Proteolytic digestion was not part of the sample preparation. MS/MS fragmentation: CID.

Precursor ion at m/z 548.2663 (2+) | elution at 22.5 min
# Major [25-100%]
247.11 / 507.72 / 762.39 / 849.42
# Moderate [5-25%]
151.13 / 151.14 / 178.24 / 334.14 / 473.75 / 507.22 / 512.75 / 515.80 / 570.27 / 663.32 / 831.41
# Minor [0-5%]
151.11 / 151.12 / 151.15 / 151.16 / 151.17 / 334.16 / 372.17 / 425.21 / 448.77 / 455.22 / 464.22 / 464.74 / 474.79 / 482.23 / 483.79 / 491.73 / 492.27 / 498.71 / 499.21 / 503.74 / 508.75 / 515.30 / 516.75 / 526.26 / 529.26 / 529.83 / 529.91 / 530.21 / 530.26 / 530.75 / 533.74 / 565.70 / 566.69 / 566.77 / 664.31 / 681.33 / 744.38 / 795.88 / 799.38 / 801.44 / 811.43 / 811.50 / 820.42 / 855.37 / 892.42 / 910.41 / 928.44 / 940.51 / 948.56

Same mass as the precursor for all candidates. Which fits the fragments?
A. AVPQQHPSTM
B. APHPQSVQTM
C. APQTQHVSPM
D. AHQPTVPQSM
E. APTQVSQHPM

C = APQTQHVSPM.

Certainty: 0.99
Peak annotations:
- y2, 247.11
- y3, 334.14
- y5, 570.27
- y7, 799.38
- y8 2+, 464.22
- y9 2+, 512.75
- b5, 526.26
- b6, 663.32
- b7, 762.39
- b8, 849.42
- b8 2+, 425.21
- b9 2+, 473.75
- y8-NH3, 910.41
- y8-H2O 2+, 455.22
- y9-H2O 2+, 503.74
- b7-H2O, 744.38
- b8-H2O, 831.41
- b9-H2O 2+, 464.74